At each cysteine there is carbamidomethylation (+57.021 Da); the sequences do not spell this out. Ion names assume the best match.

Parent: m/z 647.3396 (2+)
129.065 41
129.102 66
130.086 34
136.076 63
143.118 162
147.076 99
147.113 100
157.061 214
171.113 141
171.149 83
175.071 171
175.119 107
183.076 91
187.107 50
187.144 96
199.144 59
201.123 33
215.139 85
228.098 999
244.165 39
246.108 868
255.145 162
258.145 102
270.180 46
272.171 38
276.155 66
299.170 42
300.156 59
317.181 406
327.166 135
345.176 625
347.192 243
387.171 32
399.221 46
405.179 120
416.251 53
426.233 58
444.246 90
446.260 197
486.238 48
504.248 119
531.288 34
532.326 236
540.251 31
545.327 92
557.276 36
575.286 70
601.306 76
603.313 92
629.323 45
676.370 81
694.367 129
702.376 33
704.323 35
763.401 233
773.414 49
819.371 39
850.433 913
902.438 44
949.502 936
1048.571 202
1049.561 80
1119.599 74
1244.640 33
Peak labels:
ion	m/z
y1 +K	147.113
y2 +E	276.155
y3 +A	347.192
y4 +V	446.260
y5 +V	545.327
y6 +M	676.370
y7 +S	763.401
y8 +S	850.433
y9 +V	949.502
y10 +V	1048.571
y11 +A	1119.599
b2 +SS	175.071
b3 +A	246.108
b4 +V	345.176
b5 +V	444.246
y1-H2O	129.102
y1-NH3	130.086
y2-H2O	258.145
b2-H2O	157.061
b3-H2O	228.098
b4-H2O	327.166
b5-H2O	426.233
a2	147.076
a4	317.181
a5	416.251
int AV-CO	143.118
int AV	171.113
int VV-CO	171.149
int VS	187.107
int VV	199.144
int AVV	270.180
int VAE	300.156
int VVAE	399.221
int VSSM	405.179
Top hit: SSAVVSSMVVAEK, 99%
Modified residues: none
Chemical formula: C54H96N14O20S
Error: +0.0 ppm
Intensity explained: 79%
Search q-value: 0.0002
Precursor neutral mass: 1292.665 Da

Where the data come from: Species: Psylliodes chrysocephalus. The sample: material: whole body, adult females (pool of 4). Digestion: trypsin. The fragmentation method was HCD, and the measurements were made on Q Exactive.